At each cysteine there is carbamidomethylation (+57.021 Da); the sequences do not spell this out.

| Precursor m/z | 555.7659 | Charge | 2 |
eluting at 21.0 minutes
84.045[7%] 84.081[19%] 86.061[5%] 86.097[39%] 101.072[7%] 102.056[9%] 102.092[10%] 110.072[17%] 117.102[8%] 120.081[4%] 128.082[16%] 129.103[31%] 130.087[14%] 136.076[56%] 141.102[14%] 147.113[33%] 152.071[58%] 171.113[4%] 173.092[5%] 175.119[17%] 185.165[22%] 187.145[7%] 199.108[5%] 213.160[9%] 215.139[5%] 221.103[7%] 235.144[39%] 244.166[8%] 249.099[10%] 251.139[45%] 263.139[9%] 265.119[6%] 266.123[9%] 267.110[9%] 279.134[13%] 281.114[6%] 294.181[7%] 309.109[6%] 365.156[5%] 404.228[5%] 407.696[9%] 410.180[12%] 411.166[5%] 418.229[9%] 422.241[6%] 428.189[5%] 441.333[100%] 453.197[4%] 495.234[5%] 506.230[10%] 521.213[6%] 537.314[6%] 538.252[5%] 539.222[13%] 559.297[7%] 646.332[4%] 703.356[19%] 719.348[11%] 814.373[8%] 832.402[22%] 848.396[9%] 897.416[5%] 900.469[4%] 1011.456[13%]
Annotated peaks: no assignments
Peptide: no reliable match

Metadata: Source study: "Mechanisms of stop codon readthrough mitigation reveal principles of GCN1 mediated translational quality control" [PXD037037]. Species listed for the study: Caenorhabditis elegans and Homo sapiens. Digestion of the proteins employed trypsin. How were the spectra acquired? On Q Exactive HF, using HCD.